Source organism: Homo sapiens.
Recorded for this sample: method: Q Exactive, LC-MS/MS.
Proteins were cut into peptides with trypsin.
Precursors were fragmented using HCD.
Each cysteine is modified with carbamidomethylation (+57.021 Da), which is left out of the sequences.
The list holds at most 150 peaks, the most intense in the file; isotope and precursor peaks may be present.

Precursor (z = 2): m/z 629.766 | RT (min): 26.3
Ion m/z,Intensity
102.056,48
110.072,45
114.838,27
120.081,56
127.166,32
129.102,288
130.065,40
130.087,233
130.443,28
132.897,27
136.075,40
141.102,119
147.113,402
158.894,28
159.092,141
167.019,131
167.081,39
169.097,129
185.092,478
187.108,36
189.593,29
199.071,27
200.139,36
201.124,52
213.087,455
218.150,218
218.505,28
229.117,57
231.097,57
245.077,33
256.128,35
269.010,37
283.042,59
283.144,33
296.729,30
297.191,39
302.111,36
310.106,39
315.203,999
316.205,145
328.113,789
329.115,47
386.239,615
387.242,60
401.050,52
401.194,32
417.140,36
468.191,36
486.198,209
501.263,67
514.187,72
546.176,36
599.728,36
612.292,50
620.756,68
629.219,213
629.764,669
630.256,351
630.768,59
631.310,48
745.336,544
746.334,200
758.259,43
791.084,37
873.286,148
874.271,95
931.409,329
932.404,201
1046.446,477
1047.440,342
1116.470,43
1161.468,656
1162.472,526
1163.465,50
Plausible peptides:
1. PDDWDEDAPAK 0.99
Mods: none; Molecular formula: C54H75N13O22; Theoretical neutral mass: 1257.5150 Da; Intensity explained: 82%; Cleavages seen: 9 of 10; Protein's organism: Homo sapiens; Order taken from the database: D5-E6
Ions assigned: 102.06 imm. E, 129.10 y1-H2O, 130.09 y1-NH3, 141.10 internal-AP-CO, 147.11 y1, 159.09 imm. W, 169.10 internal-AP, 185.09 a2, 200.14 y2-H2O, 201.12 y2-NH3, 213.09 b2, 218.15 y2, 245.08 internal-DE, 297.19 y3-H2O, 302.11 internal-DW, 310.11 b3-H2O, 315.20 y3, 316.21 y3+i, 328.11 b3, 329.12 b3+i, 386.24 y4, 387.24 y4+i, 417.14 internal-DDW, 486.20 a4, 501.26 y5, 514.19 b4, 612.29 y6-H2O, 620.76 p-H2O(2+), 629.76 p(2+), 745.34 y7, 746.33 y7+i, 758.26 b6, 873.29 b7, 931.41 y8, 1046.45 y9, 1047.44 y9+i, 1161.47 y10, 1162.47 y10+i